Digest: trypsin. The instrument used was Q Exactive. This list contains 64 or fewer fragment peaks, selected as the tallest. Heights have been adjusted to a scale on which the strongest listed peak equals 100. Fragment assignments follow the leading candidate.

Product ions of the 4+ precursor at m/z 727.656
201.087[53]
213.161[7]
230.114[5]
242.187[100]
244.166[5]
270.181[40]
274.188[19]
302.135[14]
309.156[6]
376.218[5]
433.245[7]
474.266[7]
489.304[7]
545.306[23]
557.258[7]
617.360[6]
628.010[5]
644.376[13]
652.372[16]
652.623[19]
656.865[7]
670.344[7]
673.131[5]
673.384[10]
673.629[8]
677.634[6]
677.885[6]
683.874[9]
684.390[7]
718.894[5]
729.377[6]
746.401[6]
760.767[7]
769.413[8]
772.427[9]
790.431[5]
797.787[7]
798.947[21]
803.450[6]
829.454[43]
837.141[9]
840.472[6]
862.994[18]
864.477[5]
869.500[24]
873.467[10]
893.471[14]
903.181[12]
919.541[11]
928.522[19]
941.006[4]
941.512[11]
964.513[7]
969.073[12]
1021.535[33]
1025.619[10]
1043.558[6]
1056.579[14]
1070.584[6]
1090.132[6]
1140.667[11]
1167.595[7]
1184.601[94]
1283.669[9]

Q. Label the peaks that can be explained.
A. 274.188: y2 | 474.266: y4 | 545.306: y5 | 644.376: y6 | 772.427: y7 | 829.454: y8 | 928.522: y9 | 1056.579: y10 | 656.865: y12 2+ | 798.947: y15 2+ | 862.994: y16 2+ | 919.541: y17 2+ | 969.073: y18 2+ | 1025.619: y19 2+ | 1090.132: y20 2+ | 1140.667: y21 2+ | 760.767: y21 3+ | 803.450: y22 3+ | 837.141: y23 3+ | 869.500: y24 3+ | 652.372: y24 4+ | 903.181: y25 3+ | 677.634: y25 4+ | 201.087: b2 | 302.135: b3 | 1167.595: y11-NH3 | 790.431: y15-NH3 2+ | 213.161: int(IV) | 230.114: int(TQ) | 242.187: int(IK) | 557.258: int(PTQTE) | 670.344: int(PTQTEI) | 652.623: y24 4+ 13C | 677.885: y25 4+ 13C

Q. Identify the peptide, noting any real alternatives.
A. AETPTQTEIVIKGINKQQVGQVAAEVR
P(correct): 0.99